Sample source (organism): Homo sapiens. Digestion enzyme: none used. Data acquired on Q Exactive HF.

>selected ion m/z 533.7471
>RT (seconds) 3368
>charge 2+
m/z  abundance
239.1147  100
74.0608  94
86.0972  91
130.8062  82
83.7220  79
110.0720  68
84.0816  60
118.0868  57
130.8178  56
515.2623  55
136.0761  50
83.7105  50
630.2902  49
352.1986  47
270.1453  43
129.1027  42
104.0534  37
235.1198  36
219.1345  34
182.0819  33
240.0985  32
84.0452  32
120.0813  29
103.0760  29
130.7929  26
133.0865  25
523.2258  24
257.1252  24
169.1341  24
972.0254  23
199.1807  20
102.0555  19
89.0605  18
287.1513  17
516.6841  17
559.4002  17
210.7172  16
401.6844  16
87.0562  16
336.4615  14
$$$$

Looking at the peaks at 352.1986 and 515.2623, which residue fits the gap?
The residue mass of tyrosine (Y) is 163.0633, which matches the gap of 163.0637.

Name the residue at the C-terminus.
Valine, i.e. V.

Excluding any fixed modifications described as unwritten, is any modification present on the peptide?
No reportable modification.

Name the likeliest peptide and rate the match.
#1 THIYDMSTV	secure, 99%

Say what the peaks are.
b2 (239.11), a1 (74.06), L/I immonium (86.10), H immonium (110.07), y1 (118.09), b4 (515.26), Y immonium (136.08), b5 (630.29), b3 (352.20), M immonium (104.05), y2 (219.13), internal-IYDM (523.23)

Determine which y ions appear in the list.
y1 and y2.

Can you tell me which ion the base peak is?
The annotation at m/z 239.1147 is b2, which stands for the first 2 residues (TH), charge 1+.

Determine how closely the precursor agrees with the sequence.
The theoretical value, m/z 533.7473, yields a relative error of -0.4 ppm.

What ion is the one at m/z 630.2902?
The identity of the m/z 630.2902 peak is b5: the first 5 residues (THIYD), charge 1+.